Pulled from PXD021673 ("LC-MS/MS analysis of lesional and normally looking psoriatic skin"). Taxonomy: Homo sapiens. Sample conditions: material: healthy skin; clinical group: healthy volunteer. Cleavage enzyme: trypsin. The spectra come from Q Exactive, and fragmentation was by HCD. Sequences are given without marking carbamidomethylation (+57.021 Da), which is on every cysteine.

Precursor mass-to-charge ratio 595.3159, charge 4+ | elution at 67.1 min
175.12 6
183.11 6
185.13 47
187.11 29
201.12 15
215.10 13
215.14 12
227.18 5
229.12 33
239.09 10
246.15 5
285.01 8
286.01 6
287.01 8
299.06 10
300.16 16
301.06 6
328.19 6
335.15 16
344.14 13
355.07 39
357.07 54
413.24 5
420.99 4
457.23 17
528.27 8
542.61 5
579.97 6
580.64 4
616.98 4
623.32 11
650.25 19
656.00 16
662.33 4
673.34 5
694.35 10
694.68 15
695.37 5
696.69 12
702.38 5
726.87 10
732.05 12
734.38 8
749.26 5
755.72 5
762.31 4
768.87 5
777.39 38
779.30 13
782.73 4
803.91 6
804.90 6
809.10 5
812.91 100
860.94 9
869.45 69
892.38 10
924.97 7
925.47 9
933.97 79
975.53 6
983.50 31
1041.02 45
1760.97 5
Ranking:
  LALDVEIATYRKLLEGEECR | very high, 99%
Molecular formula: C103H172N28O34S
Mass error: +1.4 ppm
Bonds covered: 14 of 19
Marked peaks:
175.12,y1
335.15,y2
650.25,y5
779.30,y6
892.38,y7
726.87,y11++
777.39,y12++
812.91,y13++
869.45,y14++
579.97,y14+++
933.97,y15++
983.50,y16++
656.00,y16+++
1041.02,y17++
694.35,y17+++
732.05,y18+++
755.72,y19+++
185.13,b2
413.24,b4
768.87,y12-NH3++
803.91,y13-H2O++
860.94,y14-NH3++
924.97,y15-H2O++
925.47,y15-NH3++
187.11,int. DV-CO
201.12,int. LD-CO
215.10,int. DV
227.18,int. LL
229.12,int. LD
300.16,int. ALD
328.19,int. LDV
344.14,int. DVE
457.23,int. LDVE
694.68,y17+++ M+1